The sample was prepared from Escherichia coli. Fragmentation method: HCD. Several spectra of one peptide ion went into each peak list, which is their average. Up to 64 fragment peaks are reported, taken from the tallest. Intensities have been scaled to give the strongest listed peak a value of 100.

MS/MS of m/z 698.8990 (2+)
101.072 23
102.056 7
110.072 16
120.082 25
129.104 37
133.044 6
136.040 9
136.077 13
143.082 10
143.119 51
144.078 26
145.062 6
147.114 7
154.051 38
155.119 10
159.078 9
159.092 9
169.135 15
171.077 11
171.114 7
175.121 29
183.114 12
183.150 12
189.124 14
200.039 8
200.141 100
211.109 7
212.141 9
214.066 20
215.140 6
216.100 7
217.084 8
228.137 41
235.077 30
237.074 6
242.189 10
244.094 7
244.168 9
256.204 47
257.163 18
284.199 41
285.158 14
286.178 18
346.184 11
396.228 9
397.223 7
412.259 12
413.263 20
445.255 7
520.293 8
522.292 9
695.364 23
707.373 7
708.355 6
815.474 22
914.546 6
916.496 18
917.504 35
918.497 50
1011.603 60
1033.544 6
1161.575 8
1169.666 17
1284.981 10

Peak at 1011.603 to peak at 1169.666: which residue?
Delta = 158.063; match: threonine (T) with carbamidomethylation (residue mass 158.069).

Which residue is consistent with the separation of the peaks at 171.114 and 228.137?
Measured gap 57.023 versus residue mass 57.021: a match to glycine (G).

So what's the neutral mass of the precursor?
The m/z less the proton mass (1.00728), all multiplied by 2, is 1395.783 Da.

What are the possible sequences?
GLGT(cam)PVGSLLVGNR
P(correct): 99%

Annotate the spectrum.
[(143.119, "a2"), (171.114, "b2"), (175.121, "y1"), (200.141, "a3"), (228.137, "b3"), (346.184, "y3"), (445.255, "y4"), (815.474, "y8"), (914.546, "y9"), (1011.603, "y10"), (1169.666, "y11")]

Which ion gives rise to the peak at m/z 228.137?
The peak at m/z 228.137 is assigned to b3, which represents the first 3 residues (GLG), charge 1+.

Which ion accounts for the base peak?
At m/z 200.141: a3, corresponding to the first 3 residues (GLG), charge 1+, minus CO.

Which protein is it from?
Low specificity L-threonine aldolase (ltaE, P75823), residues 198 to 211.